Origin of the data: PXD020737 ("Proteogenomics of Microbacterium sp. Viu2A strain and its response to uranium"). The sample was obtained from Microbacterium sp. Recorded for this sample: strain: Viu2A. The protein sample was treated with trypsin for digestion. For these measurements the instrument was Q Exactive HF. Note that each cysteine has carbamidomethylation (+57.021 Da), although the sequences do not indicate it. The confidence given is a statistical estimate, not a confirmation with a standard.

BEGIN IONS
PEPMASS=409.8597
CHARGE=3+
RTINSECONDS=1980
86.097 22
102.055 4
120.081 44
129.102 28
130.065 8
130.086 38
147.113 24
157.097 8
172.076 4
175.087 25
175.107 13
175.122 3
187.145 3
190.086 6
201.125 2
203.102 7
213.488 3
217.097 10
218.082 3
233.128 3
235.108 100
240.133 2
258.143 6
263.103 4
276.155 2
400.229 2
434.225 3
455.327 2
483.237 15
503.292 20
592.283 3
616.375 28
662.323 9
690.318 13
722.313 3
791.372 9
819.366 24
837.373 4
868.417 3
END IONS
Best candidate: DFPYRDSAEK, 99%
Formula: C54H78N14O19
Calculated mass: 1226.5568 Da
Precursor mass error: +0.4 ppm
Intensity explained: 56%
Backbone bonds with an ion: 5 of 9
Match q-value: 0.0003
Stretches of unproven order: D1-F2, Y4-D6, S7-A8
Labelled peaks:
147.113: y1 +K
276.155: y2 +E
434.225: y4 +SA
868.417: y7 +YRD
483.237: y8++ +P
263.103: b2 +DF
129.102: y1-H2O
130.086: y1-NH3
258.143: y2-H2O
235.108: a2
690.318: int. PYRDSA
102.055: immonium E
120.081: immonium F